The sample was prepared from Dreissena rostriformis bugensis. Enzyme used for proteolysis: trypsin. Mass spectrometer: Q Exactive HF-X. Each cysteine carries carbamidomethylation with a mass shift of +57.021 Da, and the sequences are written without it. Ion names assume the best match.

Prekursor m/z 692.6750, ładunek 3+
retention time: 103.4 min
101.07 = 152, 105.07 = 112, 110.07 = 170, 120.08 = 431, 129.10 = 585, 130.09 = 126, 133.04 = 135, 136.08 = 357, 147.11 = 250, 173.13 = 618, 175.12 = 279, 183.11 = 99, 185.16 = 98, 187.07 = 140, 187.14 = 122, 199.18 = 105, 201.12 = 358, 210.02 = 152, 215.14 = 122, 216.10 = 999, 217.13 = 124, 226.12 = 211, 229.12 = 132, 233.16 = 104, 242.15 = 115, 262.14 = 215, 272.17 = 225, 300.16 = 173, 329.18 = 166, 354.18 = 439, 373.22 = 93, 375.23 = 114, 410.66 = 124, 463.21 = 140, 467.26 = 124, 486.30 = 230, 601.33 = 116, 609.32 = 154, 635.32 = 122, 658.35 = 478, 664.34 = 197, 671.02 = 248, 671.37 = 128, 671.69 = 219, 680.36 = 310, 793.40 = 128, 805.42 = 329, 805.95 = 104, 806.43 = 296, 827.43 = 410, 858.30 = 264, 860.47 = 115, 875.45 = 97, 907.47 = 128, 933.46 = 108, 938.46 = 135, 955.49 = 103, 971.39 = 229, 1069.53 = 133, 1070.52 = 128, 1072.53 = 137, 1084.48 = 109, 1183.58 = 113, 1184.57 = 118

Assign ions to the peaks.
{"y1 +R": 175.12, "y2 +P": 272.17, "y3 +T": 373.22, "y4 +L": 486.30, "y5 +D": 601.33, "y6 +G": 658.35, "y7 +F": 805.42, "y8 +Q": 933.46, "b2 +SQ": 216.10, "b3 +I": 329.18, "b6-18": 664.34, "int(PQQ)": 354.18, "int(QIPQ)": 467.26, "imm(Q)": 101.07, "imm(F)": 120.08, "imm(C(cam))": 133.04}

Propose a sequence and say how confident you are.
SQIPQQLSTCQFGDLTPR - confident, 99%

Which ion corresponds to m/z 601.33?
The ion observed at m/z 601.33 is y5. It represents the last 5 residues (DLTPR), charge 1+.

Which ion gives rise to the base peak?
Ion b2 is the peak at m/z 216.10: the first 2 residues (SQ), charge 1+.

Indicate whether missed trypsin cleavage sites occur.
Zero.

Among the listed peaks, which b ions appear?
b2 and b3.